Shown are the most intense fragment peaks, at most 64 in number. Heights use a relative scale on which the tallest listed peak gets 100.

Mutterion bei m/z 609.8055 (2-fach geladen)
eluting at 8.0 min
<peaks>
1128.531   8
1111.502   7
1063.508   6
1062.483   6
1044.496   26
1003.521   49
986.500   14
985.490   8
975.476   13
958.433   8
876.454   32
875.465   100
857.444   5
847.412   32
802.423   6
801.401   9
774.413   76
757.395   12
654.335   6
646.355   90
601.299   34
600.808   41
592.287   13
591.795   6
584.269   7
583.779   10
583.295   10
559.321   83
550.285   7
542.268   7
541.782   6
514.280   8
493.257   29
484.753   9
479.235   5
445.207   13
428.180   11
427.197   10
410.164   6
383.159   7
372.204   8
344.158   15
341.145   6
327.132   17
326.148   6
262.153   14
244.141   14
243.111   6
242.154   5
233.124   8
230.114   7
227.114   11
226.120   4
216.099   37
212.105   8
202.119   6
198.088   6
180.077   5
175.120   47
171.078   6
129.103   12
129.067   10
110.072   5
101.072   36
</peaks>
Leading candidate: TNQTQSPSISR (highly likely)
Chemical formula: C48H83N17O20
Theoretical neutral mass: 1217.6000 Da
Explained intensity: 72%
Backbone bonds with an ion: 7 of 10
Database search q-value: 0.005
Source protein: Uncharacterized protein (C3Y92_20510, A0A4P6HS03)
Position in protein: 241-251
Neutral mass: 1217.596 Da
Fragment annotation:
175.120  y1
262.153  y2
559.321  y5
646.355  y6
774.413  y7
875.465  y8
1003.521  y9
216.099  b2
344.158  b3
445.207  b4
1044.496  b10
244.141  y2-H2O
757.395  y7-NH3
857.444  y8-H2O
986.500  y9-NH3
493.257  y9-H2O²⁺
550.285  y10-H2O²⁺
198.088  b2-H2O
326.148  b3-H2O
327.132  b3-NH3
427.197  b4-H2O
428.180  b4-NH3
600.808  parent-H2O²⁺
601.299  parent-NH3²⁺
202.119  internal-QT-CO
212.105  internal-QT-H2O
230.114  internal-QT
243.111  internal-NQ
101.072  imm(Q)
Apparently also in the isolation window: SRQPNAFQDR [z=2] - b5 583.295, b6 654.335, b7 801.401, y7 847.412

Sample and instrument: Proteins were subjected to digestion with trypsin. Instrument: Orbitrap Exploris 480; fragmentation: HCD.